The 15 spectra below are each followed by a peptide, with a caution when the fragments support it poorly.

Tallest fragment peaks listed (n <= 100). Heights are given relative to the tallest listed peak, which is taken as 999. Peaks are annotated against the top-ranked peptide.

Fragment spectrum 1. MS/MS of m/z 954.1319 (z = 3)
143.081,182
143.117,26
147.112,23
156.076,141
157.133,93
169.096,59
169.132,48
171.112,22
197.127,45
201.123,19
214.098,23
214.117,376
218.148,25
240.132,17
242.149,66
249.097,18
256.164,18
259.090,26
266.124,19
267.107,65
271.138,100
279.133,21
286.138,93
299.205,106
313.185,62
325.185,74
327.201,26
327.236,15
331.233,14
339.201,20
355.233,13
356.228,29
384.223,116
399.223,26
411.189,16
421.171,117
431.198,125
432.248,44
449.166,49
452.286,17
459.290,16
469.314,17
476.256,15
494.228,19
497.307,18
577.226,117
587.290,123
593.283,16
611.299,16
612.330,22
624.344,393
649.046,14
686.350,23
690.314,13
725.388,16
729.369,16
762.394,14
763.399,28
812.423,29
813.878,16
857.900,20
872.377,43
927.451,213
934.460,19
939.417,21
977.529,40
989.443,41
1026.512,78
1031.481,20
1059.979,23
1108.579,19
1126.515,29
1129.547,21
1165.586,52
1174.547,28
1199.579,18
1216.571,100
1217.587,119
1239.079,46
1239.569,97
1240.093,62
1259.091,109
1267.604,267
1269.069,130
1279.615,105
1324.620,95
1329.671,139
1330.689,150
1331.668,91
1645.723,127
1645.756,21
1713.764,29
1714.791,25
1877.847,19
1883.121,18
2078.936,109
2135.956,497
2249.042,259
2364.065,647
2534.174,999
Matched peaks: -
First choice: unidentified

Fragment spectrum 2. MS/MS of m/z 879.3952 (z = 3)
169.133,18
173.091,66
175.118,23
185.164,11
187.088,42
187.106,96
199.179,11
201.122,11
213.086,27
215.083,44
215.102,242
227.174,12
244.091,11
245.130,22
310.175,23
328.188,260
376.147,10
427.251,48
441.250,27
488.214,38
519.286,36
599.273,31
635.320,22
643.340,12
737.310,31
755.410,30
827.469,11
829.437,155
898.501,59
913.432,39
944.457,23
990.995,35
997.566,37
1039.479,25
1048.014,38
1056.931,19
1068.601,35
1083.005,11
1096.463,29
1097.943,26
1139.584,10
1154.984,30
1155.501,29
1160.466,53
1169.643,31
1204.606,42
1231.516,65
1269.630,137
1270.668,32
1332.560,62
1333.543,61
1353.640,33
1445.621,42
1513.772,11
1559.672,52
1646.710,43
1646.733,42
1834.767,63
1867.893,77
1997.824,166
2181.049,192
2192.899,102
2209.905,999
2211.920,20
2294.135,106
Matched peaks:
internal TA 173.091
y1 175.118
a2 187.106
internal PD 213.086
b2 215.102
b3-H2O 310.175
b3 328.188
internal PDY 376.147
b4 427.251
y5 519.286
y19++ 1056.931
y20-H2O++ 1096.463
y21++ 1154.984
b11-H2O 1155.501
y10-H2O 1160.466
b23++ 1231.516
y12-H2O 1332.560
y12-NH3 1333.543
y13-H2O 1445.621
y14-H2O 1559.672
y15 1646.710
y17 1834.767
y18 1997.824
y20-NH3 2192.899
y20 2209.905
First choice: DVLVPDYGMS[Dehydrated]NLTACNW[Oxidation]CHGTSVR, long shot

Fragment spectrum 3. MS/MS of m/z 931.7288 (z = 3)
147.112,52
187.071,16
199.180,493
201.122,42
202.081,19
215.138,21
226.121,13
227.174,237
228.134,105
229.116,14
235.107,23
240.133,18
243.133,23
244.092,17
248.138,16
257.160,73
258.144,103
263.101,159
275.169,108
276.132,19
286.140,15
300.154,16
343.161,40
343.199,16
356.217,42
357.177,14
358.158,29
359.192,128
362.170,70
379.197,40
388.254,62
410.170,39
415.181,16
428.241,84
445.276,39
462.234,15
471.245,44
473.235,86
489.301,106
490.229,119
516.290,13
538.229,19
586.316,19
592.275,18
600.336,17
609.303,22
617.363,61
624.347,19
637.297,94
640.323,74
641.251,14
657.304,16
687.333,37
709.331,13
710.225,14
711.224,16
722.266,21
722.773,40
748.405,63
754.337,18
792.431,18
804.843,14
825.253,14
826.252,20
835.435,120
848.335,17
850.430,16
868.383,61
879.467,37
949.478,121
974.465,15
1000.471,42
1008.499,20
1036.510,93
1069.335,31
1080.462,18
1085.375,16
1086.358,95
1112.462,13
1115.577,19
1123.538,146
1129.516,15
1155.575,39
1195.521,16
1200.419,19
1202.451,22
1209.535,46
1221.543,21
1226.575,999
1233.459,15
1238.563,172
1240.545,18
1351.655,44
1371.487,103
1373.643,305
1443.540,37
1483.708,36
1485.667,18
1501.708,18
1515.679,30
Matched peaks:
y1 147.112
a2 199.180
b2 227.174
internal GDA 244.092
y2-H2O 257.160
y2-NH3 258.144
y2 275.169
internal LGD 286.140
internal DAL 300.154
internal QTI 343.199
b3 356.217
internal LGDA 357.177
internal LED 358.158
y3 388.254
internal LEDG 415.181
b4 471.245
y4 489.301
y5-NH3 600.336
y5 617.363
b6 657.304
y6 748.405
b7 825.253
y7 835.435
y8 949.478
y9 1036.510
b9-NH3 1069.335
b9 1086.358
y10 1123.538
y11-NH3 1221.543
y11 1238.563
y12 1351.655
b12 1371.487
First choice: LLEDGEDFNLGDALDSSNSMQTIQK, carrying an iron(III) ion in place of three protons (+52.911 Da) at an undetermined site, very likely

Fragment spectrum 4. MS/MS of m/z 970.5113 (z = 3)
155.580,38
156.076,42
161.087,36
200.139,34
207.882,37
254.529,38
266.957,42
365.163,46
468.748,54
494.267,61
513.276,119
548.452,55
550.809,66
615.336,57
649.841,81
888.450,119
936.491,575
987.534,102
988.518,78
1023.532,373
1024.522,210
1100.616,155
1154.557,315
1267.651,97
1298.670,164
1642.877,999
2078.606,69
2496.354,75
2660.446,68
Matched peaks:
y1 156.076
y9++ 468.748
b8++ 494.267
b4 513.276
b9++ 550.809
b10++ 615.336
b11-H2O++ 649.841
b7 888.450
y9 936.491
b8 987.534
y10 1023.532
b9 1100.616
y11 1154.557
y12 1267.651
b23++ 1298.670
b14 1642.877
First choice: RNELFLDVLESVNLLMSPQGQVLSAH, very likely

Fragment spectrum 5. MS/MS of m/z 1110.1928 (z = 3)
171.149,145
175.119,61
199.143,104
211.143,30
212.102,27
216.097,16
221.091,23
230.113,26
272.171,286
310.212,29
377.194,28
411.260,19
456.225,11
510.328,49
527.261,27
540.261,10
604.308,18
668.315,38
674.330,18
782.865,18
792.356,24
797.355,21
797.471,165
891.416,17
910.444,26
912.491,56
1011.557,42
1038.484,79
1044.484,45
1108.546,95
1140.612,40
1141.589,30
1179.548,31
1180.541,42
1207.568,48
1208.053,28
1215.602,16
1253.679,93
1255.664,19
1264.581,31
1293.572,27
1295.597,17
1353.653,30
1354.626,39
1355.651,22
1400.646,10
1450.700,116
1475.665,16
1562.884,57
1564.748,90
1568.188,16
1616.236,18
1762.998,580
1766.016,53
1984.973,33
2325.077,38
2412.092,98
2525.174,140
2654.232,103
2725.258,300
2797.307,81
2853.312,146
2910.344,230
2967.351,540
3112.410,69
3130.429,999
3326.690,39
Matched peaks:
a2 171.149
y1 175.119
b2 199.143
internal YG 221.091
y3 377.194
y4 540.261
b7 604.308
y5 668.315
y6 797.355
y7 910.444
y25-NH3++ 1354.626
y11 1355.651
y29-NH3++ 1475.665
y21 2325.077
y22 2412.092
y23 2525.174
y24 2654.232
y25 2725.258
y27 2853.312
y28 2910.344
y29 2967.351
y30-H2O 3112.410
y30 3130.429
First choice: VVYGGGAAEISCALAVS[Dehydrated]QEADKCP[Oxidation]TLEQYAMR, toss-up

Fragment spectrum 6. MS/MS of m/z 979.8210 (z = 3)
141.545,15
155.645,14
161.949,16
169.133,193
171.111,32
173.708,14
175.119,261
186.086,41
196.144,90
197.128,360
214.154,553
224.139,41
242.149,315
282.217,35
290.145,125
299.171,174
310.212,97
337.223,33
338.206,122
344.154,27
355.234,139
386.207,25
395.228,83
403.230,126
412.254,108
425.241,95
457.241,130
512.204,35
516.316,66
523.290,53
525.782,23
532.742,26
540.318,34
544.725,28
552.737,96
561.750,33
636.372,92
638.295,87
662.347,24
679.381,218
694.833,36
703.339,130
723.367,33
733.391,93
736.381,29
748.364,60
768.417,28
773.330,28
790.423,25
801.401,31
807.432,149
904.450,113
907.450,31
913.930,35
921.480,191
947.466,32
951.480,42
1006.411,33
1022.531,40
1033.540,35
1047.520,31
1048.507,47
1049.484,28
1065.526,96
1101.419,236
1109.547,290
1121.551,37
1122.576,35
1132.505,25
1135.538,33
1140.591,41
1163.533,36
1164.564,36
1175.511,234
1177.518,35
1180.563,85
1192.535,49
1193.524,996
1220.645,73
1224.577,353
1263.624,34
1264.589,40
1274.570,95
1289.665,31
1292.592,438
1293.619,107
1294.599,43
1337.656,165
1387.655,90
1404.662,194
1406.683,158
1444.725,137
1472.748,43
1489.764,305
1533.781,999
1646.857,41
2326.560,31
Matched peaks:
internal PV-CO 169.133
internal LG 171.111
y1 175.119
internal GQ 186.086
internal PV 197.128
a2 214.154
b2-H2O 224.139
b2 242.149
y2 290.145
internal LGQ 299.171
internal VLP 310.212
b3-H2O 337.223
b3-NH3 338.206
internal TNQ 344.154
b3 355.234
y3-NH3 386.207
b4-NH3 395.228
y3 403.230
b4 412.254
internal PVID 425.241
y4 516.316
b5-NH3 523.290
b5 540.318
b6-NH3 636.372
y5-NH3 662.347
y5 679.381
y6-NH3 790.423
y6 807.432
y7-NH3 904.450
y7 921.480
y8 1022.531
y9 1109.547
b12-NH3 1175.511
b12 1192.535
y10 1224.577
y23++ 1263.624
b13-NH3 1274.570
y11 1337.656
b14-NH3 1387.655
b14 1404.662
y13 1533.781
y14 1646.857
First choice: QILGQLDGGSVAVLPVIDSTNQYLLDR + an iron(III) ion in place of three protons (+52.911 Da) (site open), very likely

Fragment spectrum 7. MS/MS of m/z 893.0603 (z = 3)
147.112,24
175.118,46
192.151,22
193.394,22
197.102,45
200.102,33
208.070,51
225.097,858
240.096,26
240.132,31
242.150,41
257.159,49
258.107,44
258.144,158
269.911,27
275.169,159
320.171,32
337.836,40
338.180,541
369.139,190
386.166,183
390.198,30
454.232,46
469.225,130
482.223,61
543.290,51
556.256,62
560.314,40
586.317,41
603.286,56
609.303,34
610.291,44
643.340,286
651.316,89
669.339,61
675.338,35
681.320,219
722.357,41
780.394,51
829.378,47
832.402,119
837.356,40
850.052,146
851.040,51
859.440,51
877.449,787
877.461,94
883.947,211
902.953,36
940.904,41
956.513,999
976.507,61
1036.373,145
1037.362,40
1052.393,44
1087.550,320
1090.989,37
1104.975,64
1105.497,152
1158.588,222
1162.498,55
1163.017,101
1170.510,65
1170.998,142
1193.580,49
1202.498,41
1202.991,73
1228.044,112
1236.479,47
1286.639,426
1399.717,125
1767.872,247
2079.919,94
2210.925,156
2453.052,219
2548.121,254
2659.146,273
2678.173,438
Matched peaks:
y1 147.112
a2 197.102
b2 225.097
y2-H2O 257.159
y2-NH3 258.144
y2 275.169
b3-H2O 320.171
b3 338.180
y3 390.198
b4 469.225
b5 556.256
y5 586.317
internal PHGPVD 603.286
y6 643.340
b6-H2O 651.316
b6 669.339
y7 780.394
b7 832.402
y8-H2O 859.440
y8 877.449
y9 976.507
y10-H2O 1087.550
y18++ 1104.975
y19++ 1170.510
y20 2453.052
First choice: SHLMSLYSAC[Glutathione]SSEVPHGPVDQK, likely

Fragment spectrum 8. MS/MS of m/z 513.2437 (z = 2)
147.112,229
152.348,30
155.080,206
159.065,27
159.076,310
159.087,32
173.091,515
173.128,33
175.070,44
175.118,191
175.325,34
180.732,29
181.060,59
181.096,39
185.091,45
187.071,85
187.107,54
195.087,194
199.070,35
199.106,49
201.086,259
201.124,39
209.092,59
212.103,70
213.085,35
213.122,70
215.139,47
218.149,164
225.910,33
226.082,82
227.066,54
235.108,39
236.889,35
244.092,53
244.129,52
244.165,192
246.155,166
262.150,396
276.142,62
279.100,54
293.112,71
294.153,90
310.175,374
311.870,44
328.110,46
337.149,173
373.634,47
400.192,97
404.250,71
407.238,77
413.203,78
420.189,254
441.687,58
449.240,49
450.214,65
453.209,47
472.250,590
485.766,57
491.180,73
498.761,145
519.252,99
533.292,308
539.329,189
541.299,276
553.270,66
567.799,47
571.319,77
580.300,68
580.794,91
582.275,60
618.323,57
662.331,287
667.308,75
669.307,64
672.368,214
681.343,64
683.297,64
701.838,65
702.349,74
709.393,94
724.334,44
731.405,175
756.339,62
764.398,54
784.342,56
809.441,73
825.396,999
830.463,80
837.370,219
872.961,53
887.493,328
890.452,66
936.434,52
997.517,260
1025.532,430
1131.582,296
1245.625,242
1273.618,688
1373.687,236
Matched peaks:
y1 147.112
a2 173.091
b2 201.086
y2-NH3 201.124
y2 218.149
y4 404.250
y7++ 413.203
y5 533.292
y6 662.331
y7 825.396
y8-H2O 936.434
First choice: AEYEESVAK, near certain

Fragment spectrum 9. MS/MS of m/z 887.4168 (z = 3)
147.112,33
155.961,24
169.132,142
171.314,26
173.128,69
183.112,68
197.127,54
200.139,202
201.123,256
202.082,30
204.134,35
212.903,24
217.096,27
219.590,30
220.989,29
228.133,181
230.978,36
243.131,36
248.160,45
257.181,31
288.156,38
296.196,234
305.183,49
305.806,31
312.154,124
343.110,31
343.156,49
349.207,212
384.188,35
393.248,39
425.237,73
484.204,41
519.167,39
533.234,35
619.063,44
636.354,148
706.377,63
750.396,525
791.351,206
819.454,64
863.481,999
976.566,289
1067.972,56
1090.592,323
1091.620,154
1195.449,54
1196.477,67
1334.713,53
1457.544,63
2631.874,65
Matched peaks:
y1 147.112
internal PV-CO 169.132
a2 173.128
b2-H2O 183.112
internal PV 197.127
internal LN-CO 200.139
b2 201.123
internal NS 202.082
internal LN 228.133
y2 248.160
internal SSI 288.156
b3-H2O 296.196
y3 349.207
b4-H2O 393.248
y6 636.354
y7 750.396
b7 791.351
y8 863.481
y9 976.566
b13 1457.544
First choice: ISIPVDISDSDMMLNIINSSITTK and an iron(III) ion in place of three protons (+52.911 Da), position not fixed by the fragments, very likely

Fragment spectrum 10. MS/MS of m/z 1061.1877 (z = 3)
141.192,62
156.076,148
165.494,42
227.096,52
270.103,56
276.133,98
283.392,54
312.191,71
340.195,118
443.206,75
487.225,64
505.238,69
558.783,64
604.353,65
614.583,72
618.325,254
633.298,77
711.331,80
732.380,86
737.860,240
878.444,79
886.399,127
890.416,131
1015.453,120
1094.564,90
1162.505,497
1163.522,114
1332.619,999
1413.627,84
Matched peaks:
y1 156.076
b2 276.133
y3 340.195
y4 443.206
b5-H2O 487.225
b5 505.238
b6 618.325
y8 886.399
y9 1015.453
y10 1162.505
y12 1332.619
First choice: FQSAAIGALQEASEAYLVGLFEDTNLCAIH, very likely

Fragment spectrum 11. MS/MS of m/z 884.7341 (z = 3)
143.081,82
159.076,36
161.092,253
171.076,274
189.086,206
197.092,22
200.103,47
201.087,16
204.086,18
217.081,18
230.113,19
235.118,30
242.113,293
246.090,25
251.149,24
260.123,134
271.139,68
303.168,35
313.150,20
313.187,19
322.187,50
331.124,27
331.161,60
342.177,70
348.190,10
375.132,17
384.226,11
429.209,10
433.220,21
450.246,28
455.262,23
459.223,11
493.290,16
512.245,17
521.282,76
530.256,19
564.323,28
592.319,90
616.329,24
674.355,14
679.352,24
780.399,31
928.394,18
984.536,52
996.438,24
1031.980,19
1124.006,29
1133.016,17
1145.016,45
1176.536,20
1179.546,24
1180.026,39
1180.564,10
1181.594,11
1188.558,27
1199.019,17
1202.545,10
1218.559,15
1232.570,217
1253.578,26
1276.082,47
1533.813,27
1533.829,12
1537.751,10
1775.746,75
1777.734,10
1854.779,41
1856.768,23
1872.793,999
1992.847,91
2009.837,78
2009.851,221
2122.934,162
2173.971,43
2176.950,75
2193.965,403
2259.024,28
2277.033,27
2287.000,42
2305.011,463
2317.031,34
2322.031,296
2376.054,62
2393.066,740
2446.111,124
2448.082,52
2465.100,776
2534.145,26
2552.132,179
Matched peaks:
internal AA 143.081
internal SA 159.076
a2 161.092
b2-H2O 171.076
b2 189.086
internal AQ 200.103
internal AE 201.087
internal SAA 230.113
internal HP 235.118
b3-H2O 242.113
internal IH 251.149
b3 260.123
internal AAQ 271.139
a4 303.168
b4-H2O 313.150
internal QAI 313.187
internal AIH 322.187
b4 331.161
internal AAQA 342.177
internal AQAI 384.226
internal QAIH 450.246
b5 459.223
b6-H2O 512.245
b6 530.256
b8 780.399
y17-NH3++ 928.394
y24++ 1276.082
y16 1775.746
y17-H2O 1854.779
y17 1872.793
y18 2009.851
y19 2122.934
y20-NH3 2176.950
y20 2193.965
y21-NH3 2305.011
y21 2322.031
y22-NH3 2376.054
y22 2393.066
y23-H2O 2446.111
First choice: TSAAQAIHPGCGFLS[Dehydrated]ENM[Oxidation]EFAELCK, long shot / TSAAQAIHPGCGFLSE[Dehydrated]NM[Oxidation]EFAELCK, long shot / TSAAQAIHPGCGFLSENM[Oxidation]E[Dehydrated]FAELCK, long shot / TSAAQAIHPGCGFLSENM[Oxidation]EFAE[Dehydrated]LCK, long shot

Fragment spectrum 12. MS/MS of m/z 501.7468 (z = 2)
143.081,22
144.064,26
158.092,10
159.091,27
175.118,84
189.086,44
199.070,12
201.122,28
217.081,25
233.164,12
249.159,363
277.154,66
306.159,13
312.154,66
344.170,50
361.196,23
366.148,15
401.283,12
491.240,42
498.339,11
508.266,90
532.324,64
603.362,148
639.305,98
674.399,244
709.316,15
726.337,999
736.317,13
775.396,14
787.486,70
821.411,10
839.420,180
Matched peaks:
y1-NH3 158.092
imm(W) 159.091
y1 175.118
internal LS 201.122
a2 249.159
b2 277.154
y2-NH3 344.170
y2 361.196
internal SMF 366.148
y3-NH3 491.240
y3 508.266
y4 639.305
y5-NH3 709.316
y5 726.337
y6-H2O 821.411
y6 839.420
First choice: YLSMFWR, near certain

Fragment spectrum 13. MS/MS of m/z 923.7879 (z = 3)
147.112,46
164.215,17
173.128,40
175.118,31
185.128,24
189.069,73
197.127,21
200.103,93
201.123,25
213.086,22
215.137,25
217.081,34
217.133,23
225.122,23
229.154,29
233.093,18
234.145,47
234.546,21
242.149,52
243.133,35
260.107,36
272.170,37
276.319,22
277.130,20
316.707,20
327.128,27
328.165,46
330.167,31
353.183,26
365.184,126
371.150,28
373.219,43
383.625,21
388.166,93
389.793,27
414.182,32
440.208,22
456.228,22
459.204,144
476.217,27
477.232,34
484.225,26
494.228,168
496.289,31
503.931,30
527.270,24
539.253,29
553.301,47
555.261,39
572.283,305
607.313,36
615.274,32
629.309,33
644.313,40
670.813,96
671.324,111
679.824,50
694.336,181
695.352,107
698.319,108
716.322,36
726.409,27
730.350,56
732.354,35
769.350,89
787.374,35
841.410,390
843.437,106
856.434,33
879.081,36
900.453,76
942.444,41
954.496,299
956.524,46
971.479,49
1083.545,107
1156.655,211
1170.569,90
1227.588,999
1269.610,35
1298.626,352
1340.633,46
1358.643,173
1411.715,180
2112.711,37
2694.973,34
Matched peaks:
y1 147.112
internal SL-CO 173.128
internal AL 185.128
b2 189.069
internal AQ 200.103
internal SL 201.123
internal PD 213.086
internal DT 217.081
internal EI-H2O 225.122
y2 234.145
internal ALG 242.149
internal EI 243.133
b3 260.107
internal SEI 330.167
y3 365.184
b4 388.166
b5 459.204
y4-H2O 476.217
internal SEIF 477.232
y4 494.228
b6-NH3 555.261
b6 572.283
y5 607.313
b7 629.309
y6 694.336
y7 841.410
b10 942.444
y8 954.496
y9 1083.545
y10 1170.569
y11 1227.588
b13-H2O 1269.610
y12 1298.626
b14-H2O 1340.633
b14 1358.643
y13 1411.715
First choice: GMAQALGPDTPFTAIAGSEIFSLEMSK, near certain

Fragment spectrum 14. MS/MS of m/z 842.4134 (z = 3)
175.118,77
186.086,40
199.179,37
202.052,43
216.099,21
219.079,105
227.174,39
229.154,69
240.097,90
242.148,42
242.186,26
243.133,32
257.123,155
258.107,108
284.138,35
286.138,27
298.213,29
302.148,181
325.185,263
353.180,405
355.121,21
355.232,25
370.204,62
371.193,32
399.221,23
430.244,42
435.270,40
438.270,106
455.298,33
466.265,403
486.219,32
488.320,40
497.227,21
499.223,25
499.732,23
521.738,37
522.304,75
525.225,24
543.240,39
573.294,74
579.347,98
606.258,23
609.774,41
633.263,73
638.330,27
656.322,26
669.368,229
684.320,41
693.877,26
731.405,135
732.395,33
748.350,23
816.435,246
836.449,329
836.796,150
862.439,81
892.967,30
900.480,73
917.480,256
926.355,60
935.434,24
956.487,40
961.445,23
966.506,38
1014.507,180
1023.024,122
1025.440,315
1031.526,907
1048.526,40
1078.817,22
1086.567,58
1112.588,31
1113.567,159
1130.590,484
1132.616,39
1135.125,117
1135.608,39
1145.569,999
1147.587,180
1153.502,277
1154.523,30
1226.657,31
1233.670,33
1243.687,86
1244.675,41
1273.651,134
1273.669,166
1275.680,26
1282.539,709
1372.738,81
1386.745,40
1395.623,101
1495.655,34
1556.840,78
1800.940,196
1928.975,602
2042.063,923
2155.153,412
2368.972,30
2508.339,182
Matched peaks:
y1 175.118
internal NT 216.099
b2 219.079
internal QE-H2O 240.097
internal EL 243.133
internal QQ 257.123
internal QE 258.107
internal QEL-H2O 353.180
internal QEL 371.193
y3 435.270
y4 522.304
b12-NH3++ 633.263
y5 669.368
y6 816.435
y7 917.480
b10-CH4SO 961.445
y8-NH3 1014.507
b10 1025.440
y8 1031.526
y9-H2O 1112.588
y9-NH3 1113.567
y9 1130.590
y20-NH3++ 1145.569
b11 1153.502
y10-NH3 1226.657
y10 1243.687
b12 1282.539
b13 1395.623
First choice: AM[Oxidation]AQQHEGGVQELVNTFFSFLR, near certain

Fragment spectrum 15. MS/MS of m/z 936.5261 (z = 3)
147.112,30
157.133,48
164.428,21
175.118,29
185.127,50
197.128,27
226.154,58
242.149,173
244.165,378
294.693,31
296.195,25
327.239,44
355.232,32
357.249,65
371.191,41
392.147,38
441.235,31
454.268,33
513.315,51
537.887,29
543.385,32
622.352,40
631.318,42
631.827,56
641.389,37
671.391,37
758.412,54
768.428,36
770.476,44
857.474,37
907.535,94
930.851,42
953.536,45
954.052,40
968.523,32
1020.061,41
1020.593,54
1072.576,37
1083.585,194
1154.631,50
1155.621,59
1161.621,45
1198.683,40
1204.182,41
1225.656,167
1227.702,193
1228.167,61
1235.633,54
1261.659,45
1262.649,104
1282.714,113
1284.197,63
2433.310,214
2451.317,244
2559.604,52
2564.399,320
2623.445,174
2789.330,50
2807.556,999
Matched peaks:
y1 147.112
a2 157.133
b2 185.127
internal PV 197.128
y2-H2O 226.154
b3 242.149
y2 244.165
internal PVV 296.195
a4 327.239
b4 355.232
y3 357.249
internal EQL 371.191
y8++ 454.268
b7-H2O 622.352
b8 768.428
y7 770.476
y8 907.535
p-NH3+++ 930.851
b20++ 1083.585
b24++ 1282.714
b23-H2O 2433.310
b23 2451.317
b24 2564.399
y24 2623.445
p 2807.556
First choice: ALGLGVEQLPVVFEDVVLHQATILPK with a sodium ion in place of a proton (+21.982 Da); the site is not settled, toss-up

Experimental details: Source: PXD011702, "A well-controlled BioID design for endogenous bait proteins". The analysed material came from Homo sapiens. The protease here was trypsin. Note that the instrument was Q Exactive. Fragments with a clear isotope pattern were recalculated as singly charged ions.